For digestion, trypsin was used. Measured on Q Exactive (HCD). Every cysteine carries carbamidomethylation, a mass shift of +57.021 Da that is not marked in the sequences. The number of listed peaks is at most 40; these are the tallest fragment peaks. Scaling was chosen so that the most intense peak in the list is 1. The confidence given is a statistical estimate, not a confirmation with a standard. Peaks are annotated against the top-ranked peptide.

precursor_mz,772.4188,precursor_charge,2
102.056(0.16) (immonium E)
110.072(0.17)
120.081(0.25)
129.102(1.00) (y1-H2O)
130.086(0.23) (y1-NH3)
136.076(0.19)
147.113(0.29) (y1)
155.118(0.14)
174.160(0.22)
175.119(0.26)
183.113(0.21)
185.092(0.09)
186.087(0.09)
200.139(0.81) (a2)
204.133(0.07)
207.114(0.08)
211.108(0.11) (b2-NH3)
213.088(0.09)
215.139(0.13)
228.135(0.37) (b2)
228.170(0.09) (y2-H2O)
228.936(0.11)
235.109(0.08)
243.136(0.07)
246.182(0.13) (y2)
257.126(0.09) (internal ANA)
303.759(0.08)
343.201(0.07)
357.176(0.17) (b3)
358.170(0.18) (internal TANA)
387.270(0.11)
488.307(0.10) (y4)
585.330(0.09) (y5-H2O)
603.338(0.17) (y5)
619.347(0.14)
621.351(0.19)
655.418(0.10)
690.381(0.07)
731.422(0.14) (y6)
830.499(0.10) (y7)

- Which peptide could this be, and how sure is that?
  NLETANAVKDEIVK
Chance of being right: 99%

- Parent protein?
  LD11952p (CG7675-RB, D0IQ98), residues 119 to 132 (shared; other genes: 1).

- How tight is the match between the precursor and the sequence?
  Against the calculated m/z of 772.4199, the error is -1.5 ppm.